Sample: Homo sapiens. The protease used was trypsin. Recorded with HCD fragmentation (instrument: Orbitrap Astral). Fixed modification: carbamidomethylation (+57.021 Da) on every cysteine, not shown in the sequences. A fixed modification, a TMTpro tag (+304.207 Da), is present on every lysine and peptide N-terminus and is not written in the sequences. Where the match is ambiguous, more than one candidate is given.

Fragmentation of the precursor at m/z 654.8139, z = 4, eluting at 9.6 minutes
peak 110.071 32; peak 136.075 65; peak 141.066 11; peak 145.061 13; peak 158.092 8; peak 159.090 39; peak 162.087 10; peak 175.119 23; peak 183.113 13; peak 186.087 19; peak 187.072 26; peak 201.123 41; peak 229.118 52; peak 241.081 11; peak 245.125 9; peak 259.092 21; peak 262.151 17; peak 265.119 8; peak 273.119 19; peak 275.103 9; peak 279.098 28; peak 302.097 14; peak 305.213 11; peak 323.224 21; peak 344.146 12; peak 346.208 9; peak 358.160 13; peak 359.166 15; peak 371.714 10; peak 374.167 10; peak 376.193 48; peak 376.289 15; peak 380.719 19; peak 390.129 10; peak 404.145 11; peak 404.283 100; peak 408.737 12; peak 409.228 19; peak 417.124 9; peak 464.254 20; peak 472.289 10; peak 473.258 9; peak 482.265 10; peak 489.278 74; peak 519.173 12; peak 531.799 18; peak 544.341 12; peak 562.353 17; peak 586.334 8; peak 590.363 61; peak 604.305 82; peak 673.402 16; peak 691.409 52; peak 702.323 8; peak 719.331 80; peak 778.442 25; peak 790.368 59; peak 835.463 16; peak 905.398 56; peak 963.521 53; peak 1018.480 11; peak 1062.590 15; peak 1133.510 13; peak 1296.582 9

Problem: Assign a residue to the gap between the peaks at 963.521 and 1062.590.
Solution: Observed difference: 99.069. Matching residue: valine (V). Residue mass: 99.068.

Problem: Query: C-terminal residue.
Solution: Arginine (R)

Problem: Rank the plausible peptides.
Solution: VWTSGQVEEYDLDADDINSR
Certainty: high

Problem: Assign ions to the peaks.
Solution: imm. Y = 136.075; SG internal = 145.061; y_1-17 = 158.092; imm. W = 159.090; y_1 = 175.119; GQ internal = 186.087; DA internal = 187.072; VE-28 internal = 201.123; VE internal = 229.118; EE-18 internal = 241.081; y_2-17 = 245.125; EE internal = 259.092; y_2 = 262.151; SGQ internal = 273.119; YD internal = 279.098; DAD internal = 302.097; intact tag = 305.213; DLD internal = 344.146; VEE internal = 358.160; y_3-17 = 359.166; TSGQ internal = 374.167; y_3 = 376.193; a_1 = 376.289; b_1 = 404.283; DADD internal = 417.124; y_4 = 489.278; b_2 = 590.363; y_5 = 604.305; b_3-18 = 673.402; b_3 = 691.409; y_6 = 719.331; b_4 = 778.442; y_7 = 790.368; b_5 = 835.463; y_8 = 905.398; b_6 = 963.521; y_9 = 1018.480; b_7 = 1062.590; y_10 = 1133.510